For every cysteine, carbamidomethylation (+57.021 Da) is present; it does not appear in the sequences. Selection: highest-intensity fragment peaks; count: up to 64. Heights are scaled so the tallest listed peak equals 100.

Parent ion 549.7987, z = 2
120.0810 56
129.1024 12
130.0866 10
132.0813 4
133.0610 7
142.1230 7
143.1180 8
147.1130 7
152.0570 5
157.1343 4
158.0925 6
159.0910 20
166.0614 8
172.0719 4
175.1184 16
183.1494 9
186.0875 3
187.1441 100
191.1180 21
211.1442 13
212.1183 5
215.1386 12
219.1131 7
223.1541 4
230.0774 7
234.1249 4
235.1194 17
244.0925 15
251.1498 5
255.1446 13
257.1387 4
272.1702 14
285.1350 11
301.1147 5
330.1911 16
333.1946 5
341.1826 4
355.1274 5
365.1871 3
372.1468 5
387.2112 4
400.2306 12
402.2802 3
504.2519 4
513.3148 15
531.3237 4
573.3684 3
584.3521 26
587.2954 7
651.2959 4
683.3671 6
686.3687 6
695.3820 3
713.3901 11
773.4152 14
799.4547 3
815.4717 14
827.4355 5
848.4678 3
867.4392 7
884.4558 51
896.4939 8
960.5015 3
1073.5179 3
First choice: TLGNEAIQPR
Certainty: firm
Modifications: none; Monoisotopic mass: 1097.5829 Da; Matched intensity: 45%; Cleavages seen: 7 of 9; Residues whose order the peaks leave open: T1-L2, G3-N4
Assigned peaks:
120.0810 56 ?
129.1024 12 ?
130.0866 10 ?
132.0813 4 ?
133.0610 7 ?
142.1230 7 ?
143.1180 8 ?
147.1130 7 ?
152.0570 5 ?
157.1343 4 ?
158.0925 6 y1-NH3
159.0910 20 ?
166.0614 8 ?
172.0719 4 internal-GN
175.1184 16 y1
183.1494 9 ?
186.0875 3 ?
187.1441 100 a2
191.1180 21 ?
211.1442 13 ?
212.1183 5 ?
215.1386 12 b2
219.1131 7 ?
223.1541 4 ?
230.0774 7 ?
234.1249 4 ?
235.1194 17 ?
244.0925 15 internal-NE
251.1498 5 ?
255.1446 13 y2-NH3
257.1387 4 ?
272.1702 14 y2
285.1350 11 ?
301.1147 5 internal-GNE
330.1911 16 ?
333.1946 5 ?
341.1826 4 ?
355.1274 5 ?
365.1871 3 ?
372.1468 5 ?
387.2112 4 ?
400.2306 12 y3
402.2802 3 ?
504.2519 4 ?
513.3148 15 y4
531.3237 4 ?
573.3684 3 ?
584.3521 26 y5
587.2954 7 ?
651.2959 4 ?
683.3671 6 ?
686.3687 6 ?
695.3820 3 y6-H2O
713.3901 11 y6
773.4152 14 ?
799.4547 3 ?
815.4717 14 ?
827.4355 5 b8
848.4678 3 ?
867.4392 7 y8-NH3
884.4558 51 y8
896.4939 8 ?
960.5015 3 ?
1073.5179 3 ?

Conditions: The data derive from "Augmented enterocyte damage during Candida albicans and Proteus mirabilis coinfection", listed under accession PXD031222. Organisms in this study: Candida albicans and Proteus mirabilis HI4320. The sample: strain: HI4320; medium: KBM cell culture medium; treatment: none (unconditioned medium); time: 5 h. Enzymatic digestion was performed using trypsin. Data were collected on Q Exactive HF.